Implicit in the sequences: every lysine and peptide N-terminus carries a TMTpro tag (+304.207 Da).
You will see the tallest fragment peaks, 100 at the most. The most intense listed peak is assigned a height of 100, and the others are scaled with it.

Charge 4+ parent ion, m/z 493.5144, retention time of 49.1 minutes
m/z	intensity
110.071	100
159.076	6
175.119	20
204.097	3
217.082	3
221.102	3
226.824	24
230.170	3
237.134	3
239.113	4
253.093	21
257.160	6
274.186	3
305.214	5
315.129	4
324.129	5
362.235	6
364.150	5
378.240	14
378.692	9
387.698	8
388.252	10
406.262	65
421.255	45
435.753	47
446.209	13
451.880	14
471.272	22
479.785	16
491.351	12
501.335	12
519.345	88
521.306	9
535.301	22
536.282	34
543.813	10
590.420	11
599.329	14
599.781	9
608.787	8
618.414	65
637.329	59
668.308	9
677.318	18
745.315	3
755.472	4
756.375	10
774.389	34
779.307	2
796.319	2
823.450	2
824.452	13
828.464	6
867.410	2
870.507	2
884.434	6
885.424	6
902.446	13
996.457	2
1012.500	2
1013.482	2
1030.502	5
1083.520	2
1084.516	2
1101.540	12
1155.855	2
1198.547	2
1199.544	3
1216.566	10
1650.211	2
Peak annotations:
110.071 → immonium H
175.119 → y1
217.082 → internal TD
221.102 → internal HT-H2O
237.134 → internal VH
239.113 → internal HT
253.093 → internal HD
257.160 → y2-NH3
274.186 → y2
305.214 → intact tag
315.129 → internal DAQ
324.129 → internal HDA
364.150 → internal TDF
378.240 → b4^2
378.692 → y6-H2O^2
387.698 → y6^2
406.262 → b1
421.255 → y3
435.753 → b5^2
451.880 → y11^3
471.272 → b6^2
491.351 → a2
501.335 → b2-H2O
519.345 → b2
535.301 → b7^2
536.282 → y4
590.420 → a3
599.329 → b8^2
599.781 → y10-H2O^2
608.787 → y10^2
618.414 → b3
637.329 → y5
668.308 → y11-H2O^2
677.318 → y11^2
755.472 → b4
756.375 → y6-H2O
774.389 → y6
870.507 → b5
884.434 → y7-H2O
885.424 → y7-NH3
902.446 → y7
1012.500 → y8-H2O
1013.482 → y8-NH3
1030.502 → y8
1084.516 → y9-NH3
1101.540 → y9
1199.544 → y10-NH3
1216.566 → y10
Proposed sequence: TLVHDAQQHTDFVR
Est. probability: 0.99
Not ruled out: none
Modifications: only the fixed ones; Chemical formula: C80[13C]7H136N24[15N]2O26; Precursor mass error: -0.5 ppm; Explained intensity: 86%; Backbone bonds with an ion: 13 of 13; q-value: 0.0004

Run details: The peptides result from digestion with trypsin. Recorded on Orbitrap Fusion Lumos.